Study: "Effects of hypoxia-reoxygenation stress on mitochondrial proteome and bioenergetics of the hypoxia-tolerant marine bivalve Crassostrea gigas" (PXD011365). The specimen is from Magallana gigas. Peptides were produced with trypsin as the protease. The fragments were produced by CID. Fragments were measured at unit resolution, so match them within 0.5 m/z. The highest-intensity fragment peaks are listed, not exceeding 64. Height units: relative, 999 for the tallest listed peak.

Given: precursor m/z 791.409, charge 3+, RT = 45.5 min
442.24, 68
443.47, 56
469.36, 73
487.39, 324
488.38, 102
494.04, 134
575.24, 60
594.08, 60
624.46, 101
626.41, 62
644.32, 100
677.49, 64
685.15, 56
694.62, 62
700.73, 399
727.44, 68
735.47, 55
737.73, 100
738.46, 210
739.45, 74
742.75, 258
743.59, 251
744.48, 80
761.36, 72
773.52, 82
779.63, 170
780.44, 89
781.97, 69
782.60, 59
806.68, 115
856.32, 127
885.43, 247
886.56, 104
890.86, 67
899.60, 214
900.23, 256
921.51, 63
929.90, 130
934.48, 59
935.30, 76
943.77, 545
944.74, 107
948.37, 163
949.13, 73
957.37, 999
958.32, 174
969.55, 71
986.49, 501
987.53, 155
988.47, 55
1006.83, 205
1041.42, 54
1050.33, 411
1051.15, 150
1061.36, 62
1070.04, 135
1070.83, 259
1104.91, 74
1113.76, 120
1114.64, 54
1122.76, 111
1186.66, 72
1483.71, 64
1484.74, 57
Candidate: SGESVDSVKPVTSITFNHPGVSK
Conf.: almost certain, 99%
Runners-up: -
Modifications: none; Intensity explained: 63%; Cleavages seen: 13 of 22; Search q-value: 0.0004; Precursor neutral mass: 2371.205 Da; Residues whose order the peaks leave open: S1-E3, P10-T15, P19-V21
Fragment assignments:
b5-H2O 442.24
y5-H2O 469.36
y5 487.39
y5 isotope 488.38
b10 2+ or y9 2+ 494.04
b6 575.24
y6 624.46
y12 2+ or b7-H2O 644.32
y20 3+ 700.73
b15-H2O 2+ 735.47
y7 738.46
y7 isotope 739.45
y14 2+ or b22 3+ 742.75
b8 761.36
y15 2+ 806.68
y16 2+ 856.32
y8 885.43
y8 isotope 886.56
y17 2+ 899.60
b18-H2O 2+ 934.48
b18 2+ 943.77
y18 2+ 957.37
y9 or b10 986.49
y19 2+ 1006.83
y20 2+ 1050.33
b21 2+ 1070.04
b22 2+ 1113.76
y14 1483.71
y14 isotope 1484.74